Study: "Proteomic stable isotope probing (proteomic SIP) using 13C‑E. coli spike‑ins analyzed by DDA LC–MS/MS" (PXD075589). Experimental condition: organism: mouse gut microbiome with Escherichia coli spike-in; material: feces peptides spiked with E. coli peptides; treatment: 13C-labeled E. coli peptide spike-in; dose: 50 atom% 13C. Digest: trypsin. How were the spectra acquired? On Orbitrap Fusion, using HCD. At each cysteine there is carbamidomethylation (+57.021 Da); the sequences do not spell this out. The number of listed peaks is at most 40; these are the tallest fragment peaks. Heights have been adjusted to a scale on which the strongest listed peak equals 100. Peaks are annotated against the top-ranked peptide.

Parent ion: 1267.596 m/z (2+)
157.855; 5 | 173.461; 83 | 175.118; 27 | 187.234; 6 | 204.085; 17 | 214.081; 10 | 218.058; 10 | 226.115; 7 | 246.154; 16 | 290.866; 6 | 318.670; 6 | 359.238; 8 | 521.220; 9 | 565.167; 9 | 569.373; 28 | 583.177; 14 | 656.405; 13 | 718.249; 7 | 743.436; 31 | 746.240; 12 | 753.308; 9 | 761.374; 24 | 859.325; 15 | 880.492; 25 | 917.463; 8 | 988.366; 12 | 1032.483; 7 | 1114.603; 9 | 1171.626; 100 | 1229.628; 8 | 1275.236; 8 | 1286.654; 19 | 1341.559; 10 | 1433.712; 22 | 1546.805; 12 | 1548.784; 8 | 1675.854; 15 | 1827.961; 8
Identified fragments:
175.118	y1 +R
246.154	y2 +A
359.238	y3 +I
569.373	y5 +PL
656.405	y6 +S
743.436	y7 +S
880.492	y8 +H
1114.603	y10 +PH
1171.626	y11 +G
1286.654	y12 +D
1433.712	y13 +F
1546.805	y14 +I
1675.854	y15 +E
218.058	b2 +GC
583.177	b5 +SYD
746.240	b6 +Y
859.325	b7 +I
988.366	b8 +E
565.167	b5-H2O
718.249	a6
521.220	DYIE internal
Rank 1: GCSYDYIEIFDGPHHSSPLIAR [near certain, 99%]
Share of listed intensity explained: 64%; Bonds covered: 16 of 21; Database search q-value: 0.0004; Stretches of unproven order: G1-C2, S3-D5, P13-H14, P18-L19